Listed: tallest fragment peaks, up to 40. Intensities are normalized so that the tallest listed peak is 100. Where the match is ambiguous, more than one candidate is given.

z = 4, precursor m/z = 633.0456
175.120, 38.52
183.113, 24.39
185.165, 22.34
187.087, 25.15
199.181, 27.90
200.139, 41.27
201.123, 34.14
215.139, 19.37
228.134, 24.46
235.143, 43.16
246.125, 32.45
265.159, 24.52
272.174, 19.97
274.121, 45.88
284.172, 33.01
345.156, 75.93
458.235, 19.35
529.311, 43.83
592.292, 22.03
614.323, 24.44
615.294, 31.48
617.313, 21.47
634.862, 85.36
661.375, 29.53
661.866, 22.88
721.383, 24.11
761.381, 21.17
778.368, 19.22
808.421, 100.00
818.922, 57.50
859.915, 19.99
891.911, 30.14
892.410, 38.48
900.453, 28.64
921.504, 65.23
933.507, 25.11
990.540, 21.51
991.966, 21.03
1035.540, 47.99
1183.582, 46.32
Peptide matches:
1) IC[Carbamidomethyl]SWSLDM[Oxidation]LSHPQDSMELVHK, 0.90
Chemical formula: C108H169N29O35S3 | Calculated monoisotopic mass: 2528.1498 Da | Intensity explained: 21% | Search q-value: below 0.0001 | Neutral mass: 2528.153 Da | Order not fixed by the main ion series: I1-C2, S3-W4, S5-L6, D7-H11, P12-V19, H20-K21
Fragment annotation: [(1183.582, "y10"), (274.121, "b2"), (892.410, "y15++ 13C"), (284.172, "y2"), (246.125, "a2"), (891.911, "y15++"), (592.292, "y10++"), (991.966, "y17++"), (859.915, "y15-CH4SO++")]

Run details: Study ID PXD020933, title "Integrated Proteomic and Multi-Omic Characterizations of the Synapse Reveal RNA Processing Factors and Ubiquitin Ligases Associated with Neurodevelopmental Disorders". The study's record names Homo sapiens and Mus musculus. Digested with trypsin. MS2 spectra: HCD, acquired on Q Exactive.